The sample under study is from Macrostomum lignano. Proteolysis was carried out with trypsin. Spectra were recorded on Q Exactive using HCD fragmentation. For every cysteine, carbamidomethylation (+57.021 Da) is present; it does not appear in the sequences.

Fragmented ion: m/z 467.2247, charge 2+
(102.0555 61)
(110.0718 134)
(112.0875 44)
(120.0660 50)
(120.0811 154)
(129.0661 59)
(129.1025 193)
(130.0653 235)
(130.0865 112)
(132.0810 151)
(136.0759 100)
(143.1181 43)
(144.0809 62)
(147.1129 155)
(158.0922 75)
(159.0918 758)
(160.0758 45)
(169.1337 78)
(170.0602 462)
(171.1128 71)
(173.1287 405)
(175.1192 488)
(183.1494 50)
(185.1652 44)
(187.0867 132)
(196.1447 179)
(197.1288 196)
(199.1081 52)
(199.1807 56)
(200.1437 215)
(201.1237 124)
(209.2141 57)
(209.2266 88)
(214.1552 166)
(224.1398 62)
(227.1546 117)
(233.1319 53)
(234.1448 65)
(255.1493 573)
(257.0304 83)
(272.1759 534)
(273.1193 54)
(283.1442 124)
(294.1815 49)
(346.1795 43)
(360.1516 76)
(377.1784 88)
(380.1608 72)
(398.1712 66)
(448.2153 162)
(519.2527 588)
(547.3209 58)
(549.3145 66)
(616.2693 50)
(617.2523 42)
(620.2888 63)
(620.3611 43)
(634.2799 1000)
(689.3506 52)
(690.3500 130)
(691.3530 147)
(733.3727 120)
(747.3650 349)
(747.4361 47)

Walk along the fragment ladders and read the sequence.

The precursor at m/z 467.2247 with charge 2+ has a neutral mass of 932.435 Da.

y ions: C-terminus first, starting mass water plus a proton (19.018):
y1 175.1192: +156.1014 = R
y3 377.1784: +202.0592 = perhaps A + M, or D + S (order unknown)
y4 448.2153: +71.0369 = A
y5 519.2527: +71.0374 = A
y6 634.2799: +115.0272 = D
y7 747.3650: +113.0851 = L/I
From the end of the y ladder to the whole peptide (MH+): 186.08 = W

Sequence with mass gaps: WLDAA{202.0592}R. Each L may be isoleucine.

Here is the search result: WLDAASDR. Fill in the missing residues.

The gap of 202.0592 is SD, calculated 202.059.
Total: 932.435 Da calculated, 932.435 Da from the precursor.

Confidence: 0.99
Fragment ions: {"175.1192": "y1", "377.1784": "y3", "448.2153": "y4", "519.2527": "y5", "634.2799": "y6", "747.3650": "y7", "158.0922": "y1-NH3", "273.1193": "y2-NH3", "360.1516": "y3-NH3", "616.2693": "y6-H2O", "617.2523": "y6-NH3", "272.1759": "a2", "112.0875": "imm R-NH3", "159.0918": "imm W"}